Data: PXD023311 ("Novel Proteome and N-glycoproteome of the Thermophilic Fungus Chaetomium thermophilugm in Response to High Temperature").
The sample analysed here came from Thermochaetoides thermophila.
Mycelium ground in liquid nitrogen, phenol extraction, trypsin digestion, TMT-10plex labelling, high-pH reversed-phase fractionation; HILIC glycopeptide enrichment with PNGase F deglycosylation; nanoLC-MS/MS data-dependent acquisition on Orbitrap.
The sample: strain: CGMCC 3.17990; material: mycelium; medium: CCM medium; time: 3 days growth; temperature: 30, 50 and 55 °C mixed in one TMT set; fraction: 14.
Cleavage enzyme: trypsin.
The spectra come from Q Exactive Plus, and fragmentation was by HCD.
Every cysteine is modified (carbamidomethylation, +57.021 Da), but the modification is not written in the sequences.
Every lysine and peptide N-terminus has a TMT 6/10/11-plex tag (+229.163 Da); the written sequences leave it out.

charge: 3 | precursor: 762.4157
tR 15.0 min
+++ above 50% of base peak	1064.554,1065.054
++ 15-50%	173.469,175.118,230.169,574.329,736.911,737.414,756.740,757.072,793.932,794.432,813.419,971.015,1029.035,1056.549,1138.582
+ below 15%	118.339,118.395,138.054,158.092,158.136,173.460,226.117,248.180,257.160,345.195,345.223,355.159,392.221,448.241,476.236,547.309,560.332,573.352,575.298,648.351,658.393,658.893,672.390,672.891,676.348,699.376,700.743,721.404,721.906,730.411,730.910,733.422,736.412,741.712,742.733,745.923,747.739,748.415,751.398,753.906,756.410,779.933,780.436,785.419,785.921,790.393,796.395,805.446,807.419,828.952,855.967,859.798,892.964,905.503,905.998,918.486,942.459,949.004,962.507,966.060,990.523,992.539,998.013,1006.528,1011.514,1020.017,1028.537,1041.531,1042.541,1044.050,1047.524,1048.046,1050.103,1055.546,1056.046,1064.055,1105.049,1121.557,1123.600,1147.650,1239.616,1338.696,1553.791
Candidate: DMVTNKPVENPQEAVR
Match confidence: firm, 99%
Other contenders: nothing close
Modified residues: only the fixed ones
Formula: C92[13C]8H167N25[15N]2O31S
Error: +0.1 ppm
Share of listed intensity explained: 54%
Protein: Putative phosphoinositide binding protein (CTHT_0036770, G0S7L6)
Protein positions: 201-216
Protein's organism: Chaetomium thermophilum
Residues whose order the peaks leave open: P11-E13
Assignments:
ion	m/z
y1+	175.118
y3+	345.223
y6+	699.376
y7+	813.419
y8+	942.459
y9+	1041.531
y10+	1138.582
y11++	748.415
y12++	805.446
y13++	855.967
y14++	905.503
b1+	345.195
b2+	476.236
b3+	575.298
b4+	676.348
b5+	790.393
b6+	1147.650
b6++	574.329
b8++	672.390
b9++	736.911
b10++	793.932
b13++	971.015
b14++	1006.528
y1-NH3+	158.092
y2-NH3+	257.160
y7-NH3+	796.395
y10-NH3+	1121.557
b10-NH3++	785.419
b14-NH3++	998.013
a2+	448.241
a3+	547.309
parent-H2O+++	756.410
parent-NH3+++	756.740
int(PQ)	226.117
int(PQE)	355.159
int(TNK)	573.352
whole tag	230.169
b8++ isotope	672.891
b9++ isotope	737.414
parent-NH3+++ isotope	757.072
b10-NH3++ isotope	785.921
b10++ isotope	794.432
y14++ isotope	905.998
y9+ isotope	1042.541